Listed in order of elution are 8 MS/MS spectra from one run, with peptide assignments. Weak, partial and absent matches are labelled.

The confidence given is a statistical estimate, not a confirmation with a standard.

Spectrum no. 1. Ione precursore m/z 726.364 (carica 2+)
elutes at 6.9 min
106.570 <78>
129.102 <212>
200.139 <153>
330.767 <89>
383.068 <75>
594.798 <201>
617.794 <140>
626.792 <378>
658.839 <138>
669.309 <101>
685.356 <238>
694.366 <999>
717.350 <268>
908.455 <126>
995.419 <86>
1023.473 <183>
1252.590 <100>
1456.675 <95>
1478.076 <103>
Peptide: no confident match

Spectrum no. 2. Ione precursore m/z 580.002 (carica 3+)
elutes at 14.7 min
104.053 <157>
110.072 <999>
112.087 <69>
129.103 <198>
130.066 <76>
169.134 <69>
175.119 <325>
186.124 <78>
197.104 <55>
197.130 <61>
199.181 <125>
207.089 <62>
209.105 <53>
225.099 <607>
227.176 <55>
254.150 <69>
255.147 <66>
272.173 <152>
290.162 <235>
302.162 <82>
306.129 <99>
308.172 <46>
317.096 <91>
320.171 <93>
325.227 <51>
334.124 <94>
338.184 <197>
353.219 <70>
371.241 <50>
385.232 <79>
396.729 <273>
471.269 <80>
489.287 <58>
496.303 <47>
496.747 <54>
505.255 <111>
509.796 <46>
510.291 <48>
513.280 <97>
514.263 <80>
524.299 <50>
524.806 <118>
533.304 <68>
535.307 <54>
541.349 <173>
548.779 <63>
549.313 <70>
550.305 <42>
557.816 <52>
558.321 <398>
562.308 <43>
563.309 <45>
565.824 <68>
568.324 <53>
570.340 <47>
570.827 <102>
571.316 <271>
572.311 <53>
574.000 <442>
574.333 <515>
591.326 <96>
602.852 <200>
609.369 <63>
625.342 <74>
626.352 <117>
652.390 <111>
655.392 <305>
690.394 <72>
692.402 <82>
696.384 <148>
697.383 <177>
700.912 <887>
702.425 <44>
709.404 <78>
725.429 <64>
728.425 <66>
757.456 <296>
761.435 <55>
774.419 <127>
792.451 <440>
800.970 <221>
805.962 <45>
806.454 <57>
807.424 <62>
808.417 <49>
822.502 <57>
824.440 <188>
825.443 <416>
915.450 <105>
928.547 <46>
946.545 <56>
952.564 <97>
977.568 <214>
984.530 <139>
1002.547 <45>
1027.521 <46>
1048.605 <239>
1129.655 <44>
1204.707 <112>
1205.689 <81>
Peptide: unassigned

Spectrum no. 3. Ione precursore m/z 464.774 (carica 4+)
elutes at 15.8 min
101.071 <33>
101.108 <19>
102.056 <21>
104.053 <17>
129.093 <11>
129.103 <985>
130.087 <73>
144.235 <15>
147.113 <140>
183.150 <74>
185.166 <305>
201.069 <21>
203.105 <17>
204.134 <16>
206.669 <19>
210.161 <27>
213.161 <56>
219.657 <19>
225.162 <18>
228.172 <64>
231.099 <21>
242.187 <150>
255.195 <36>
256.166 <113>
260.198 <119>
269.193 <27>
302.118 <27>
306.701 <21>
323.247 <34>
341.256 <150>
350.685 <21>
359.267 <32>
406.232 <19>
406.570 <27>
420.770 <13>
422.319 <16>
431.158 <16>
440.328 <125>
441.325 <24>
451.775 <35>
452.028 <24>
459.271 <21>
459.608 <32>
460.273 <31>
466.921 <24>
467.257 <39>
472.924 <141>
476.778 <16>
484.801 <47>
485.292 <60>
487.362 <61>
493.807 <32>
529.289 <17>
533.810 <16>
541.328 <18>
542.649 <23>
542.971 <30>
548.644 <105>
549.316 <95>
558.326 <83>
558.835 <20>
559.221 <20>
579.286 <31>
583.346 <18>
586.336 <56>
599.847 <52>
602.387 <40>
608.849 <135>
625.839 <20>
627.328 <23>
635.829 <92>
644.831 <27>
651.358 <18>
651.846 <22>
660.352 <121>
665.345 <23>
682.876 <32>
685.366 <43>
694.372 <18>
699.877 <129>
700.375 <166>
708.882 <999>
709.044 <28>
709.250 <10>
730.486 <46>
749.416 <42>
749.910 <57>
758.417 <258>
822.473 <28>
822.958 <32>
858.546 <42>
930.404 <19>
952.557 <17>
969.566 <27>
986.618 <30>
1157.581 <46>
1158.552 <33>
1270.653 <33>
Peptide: no peptide assigned

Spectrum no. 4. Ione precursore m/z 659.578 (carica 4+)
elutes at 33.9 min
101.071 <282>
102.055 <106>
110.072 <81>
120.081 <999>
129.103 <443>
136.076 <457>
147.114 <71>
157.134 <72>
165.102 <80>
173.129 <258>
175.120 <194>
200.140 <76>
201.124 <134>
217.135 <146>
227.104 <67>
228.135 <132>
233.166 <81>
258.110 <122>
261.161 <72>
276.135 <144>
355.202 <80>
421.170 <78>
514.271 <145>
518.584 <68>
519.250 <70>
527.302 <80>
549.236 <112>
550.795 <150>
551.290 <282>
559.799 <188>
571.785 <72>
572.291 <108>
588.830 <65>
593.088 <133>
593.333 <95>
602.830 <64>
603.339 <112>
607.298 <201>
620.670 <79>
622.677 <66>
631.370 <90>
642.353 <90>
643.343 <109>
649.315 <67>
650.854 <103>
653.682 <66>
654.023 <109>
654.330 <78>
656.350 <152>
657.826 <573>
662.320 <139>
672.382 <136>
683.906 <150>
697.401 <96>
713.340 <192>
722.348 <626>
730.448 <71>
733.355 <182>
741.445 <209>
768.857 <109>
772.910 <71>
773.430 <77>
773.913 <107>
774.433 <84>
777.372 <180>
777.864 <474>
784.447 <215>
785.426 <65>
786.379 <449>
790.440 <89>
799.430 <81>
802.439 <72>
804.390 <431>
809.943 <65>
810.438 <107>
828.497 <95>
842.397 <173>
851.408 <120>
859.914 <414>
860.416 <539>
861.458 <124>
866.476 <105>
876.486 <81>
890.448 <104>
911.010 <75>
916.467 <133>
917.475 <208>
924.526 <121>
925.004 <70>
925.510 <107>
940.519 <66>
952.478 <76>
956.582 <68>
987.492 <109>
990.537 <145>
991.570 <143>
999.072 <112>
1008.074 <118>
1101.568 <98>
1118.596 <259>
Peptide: none found

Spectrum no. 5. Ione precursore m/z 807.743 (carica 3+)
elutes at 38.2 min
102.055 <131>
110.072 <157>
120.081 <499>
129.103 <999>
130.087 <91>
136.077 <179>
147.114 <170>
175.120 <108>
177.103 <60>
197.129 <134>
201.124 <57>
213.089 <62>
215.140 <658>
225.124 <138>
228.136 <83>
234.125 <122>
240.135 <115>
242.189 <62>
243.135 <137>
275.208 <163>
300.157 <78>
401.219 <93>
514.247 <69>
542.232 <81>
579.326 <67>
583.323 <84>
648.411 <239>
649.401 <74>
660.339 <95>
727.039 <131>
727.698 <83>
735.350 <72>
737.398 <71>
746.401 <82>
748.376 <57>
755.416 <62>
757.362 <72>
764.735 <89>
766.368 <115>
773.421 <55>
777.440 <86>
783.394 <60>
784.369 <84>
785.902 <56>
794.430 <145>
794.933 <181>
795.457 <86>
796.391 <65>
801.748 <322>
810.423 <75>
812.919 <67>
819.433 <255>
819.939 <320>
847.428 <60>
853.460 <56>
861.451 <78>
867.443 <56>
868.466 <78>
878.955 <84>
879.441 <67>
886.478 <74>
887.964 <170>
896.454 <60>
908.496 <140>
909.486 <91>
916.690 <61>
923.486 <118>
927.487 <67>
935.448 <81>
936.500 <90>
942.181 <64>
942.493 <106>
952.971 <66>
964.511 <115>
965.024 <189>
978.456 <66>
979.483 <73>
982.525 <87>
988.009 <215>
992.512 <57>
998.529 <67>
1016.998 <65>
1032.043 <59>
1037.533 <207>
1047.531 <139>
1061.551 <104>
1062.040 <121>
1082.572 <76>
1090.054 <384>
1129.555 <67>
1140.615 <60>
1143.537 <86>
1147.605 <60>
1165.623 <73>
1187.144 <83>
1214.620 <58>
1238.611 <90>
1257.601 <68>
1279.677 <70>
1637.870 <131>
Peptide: unassigned

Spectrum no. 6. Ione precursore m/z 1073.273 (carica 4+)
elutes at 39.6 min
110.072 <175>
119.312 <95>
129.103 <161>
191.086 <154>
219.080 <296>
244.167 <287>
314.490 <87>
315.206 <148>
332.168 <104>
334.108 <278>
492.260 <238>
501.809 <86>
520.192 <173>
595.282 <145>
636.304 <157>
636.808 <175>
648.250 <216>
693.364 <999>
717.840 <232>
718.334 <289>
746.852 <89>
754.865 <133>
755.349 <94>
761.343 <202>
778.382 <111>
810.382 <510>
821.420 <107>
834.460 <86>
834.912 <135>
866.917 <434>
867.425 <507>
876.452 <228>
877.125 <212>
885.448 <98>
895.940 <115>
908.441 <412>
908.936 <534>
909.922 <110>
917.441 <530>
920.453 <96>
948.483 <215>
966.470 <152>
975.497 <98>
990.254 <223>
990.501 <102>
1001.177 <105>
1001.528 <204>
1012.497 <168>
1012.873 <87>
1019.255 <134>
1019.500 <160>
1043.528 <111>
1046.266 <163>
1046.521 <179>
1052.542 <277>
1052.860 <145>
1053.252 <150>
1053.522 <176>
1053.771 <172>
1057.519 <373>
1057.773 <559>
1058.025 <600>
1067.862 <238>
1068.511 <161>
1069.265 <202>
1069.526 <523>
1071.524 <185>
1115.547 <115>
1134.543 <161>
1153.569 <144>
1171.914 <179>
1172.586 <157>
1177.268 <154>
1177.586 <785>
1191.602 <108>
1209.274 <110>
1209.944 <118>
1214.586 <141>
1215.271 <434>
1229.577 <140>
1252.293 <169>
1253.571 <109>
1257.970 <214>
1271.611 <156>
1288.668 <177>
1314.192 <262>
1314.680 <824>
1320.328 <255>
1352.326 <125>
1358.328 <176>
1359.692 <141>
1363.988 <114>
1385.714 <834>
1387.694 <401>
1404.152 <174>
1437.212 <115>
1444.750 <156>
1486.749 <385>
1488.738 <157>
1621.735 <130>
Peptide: unassigned

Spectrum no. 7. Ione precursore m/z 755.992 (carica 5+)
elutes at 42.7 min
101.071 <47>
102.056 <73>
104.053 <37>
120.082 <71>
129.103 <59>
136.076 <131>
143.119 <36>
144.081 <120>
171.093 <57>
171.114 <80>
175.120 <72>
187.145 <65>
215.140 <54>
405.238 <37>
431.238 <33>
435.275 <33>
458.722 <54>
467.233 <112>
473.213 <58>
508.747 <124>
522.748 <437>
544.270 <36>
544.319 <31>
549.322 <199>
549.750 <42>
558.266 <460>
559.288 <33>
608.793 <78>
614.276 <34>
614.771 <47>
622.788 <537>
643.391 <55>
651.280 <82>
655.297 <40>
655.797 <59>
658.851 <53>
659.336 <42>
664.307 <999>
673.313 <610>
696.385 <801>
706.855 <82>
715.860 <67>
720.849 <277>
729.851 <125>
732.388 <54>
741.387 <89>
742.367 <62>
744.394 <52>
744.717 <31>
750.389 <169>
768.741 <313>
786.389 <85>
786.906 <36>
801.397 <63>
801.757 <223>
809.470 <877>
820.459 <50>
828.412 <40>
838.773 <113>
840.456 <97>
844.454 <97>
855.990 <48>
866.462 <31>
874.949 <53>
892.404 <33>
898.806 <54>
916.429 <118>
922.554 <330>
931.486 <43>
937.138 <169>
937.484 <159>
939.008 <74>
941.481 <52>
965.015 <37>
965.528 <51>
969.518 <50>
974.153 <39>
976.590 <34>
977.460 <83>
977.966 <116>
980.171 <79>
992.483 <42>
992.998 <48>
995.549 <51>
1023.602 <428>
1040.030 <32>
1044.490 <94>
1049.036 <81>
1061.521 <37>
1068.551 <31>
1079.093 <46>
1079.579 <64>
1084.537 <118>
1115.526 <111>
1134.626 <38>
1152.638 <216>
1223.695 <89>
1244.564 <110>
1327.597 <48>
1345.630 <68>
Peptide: none found
Part of the spectrum fits: VALGHHADDQAETILFNFLR, 3+, precursor 756.40. Ions: b2 171.114, y1 175.120, y3 435.275, y5 696.385, b8 801.397, y6 809.470, b9 916.429, y7 922.554, y8 1023.602, b10 1044.490, b11 1115.526, y9 1152.638, b12 1244.564

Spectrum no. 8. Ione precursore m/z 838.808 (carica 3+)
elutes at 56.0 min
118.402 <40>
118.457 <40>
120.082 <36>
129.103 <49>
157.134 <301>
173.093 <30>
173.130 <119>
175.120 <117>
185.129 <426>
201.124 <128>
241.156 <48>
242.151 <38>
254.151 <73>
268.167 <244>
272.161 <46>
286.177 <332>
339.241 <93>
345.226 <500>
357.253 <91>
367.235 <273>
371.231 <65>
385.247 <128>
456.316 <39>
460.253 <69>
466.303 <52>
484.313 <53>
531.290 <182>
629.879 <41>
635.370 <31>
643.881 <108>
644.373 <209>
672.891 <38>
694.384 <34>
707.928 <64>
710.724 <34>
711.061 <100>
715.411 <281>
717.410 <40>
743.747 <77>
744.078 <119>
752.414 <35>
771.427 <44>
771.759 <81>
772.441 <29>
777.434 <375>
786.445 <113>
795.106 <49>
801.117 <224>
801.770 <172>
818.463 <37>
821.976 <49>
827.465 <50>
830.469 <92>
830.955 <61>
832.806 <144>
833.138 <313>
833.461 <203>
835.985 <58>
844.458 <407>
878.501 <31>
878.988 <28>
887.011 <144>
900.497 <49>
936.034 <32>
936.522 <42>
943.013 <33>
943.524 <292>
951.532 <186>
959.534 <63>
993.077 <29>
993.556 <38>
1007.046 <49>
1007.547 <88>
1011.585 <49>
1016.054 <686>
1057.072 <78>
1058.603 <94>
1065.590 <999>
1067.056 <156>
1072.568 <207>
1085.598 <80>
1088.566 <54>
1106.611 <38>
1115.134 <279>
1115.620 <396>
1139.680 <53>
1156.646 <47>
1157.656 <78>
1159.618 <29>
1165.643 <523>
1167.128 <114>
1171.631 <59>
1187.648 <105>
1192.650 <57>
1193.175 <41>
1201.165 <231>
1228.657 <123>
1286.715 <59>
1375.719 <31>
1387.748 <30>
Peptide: not identified

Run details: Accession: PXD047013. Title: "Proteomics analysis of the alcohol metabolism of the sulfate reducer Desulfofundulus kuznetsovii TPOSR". The origin of the sample is Desulfofundulus sp. TPOSR. Sample details: strain: TPOSR (DSM 110707); genome: GCF_011393055.1; material: cells; treatment: lactate (20 mM) as electron donor; time: mid-exponential phase. The protease used was trypsin. The instrument in this experiment was Orbitrap Exploris 480; ions were fragmented by HCD.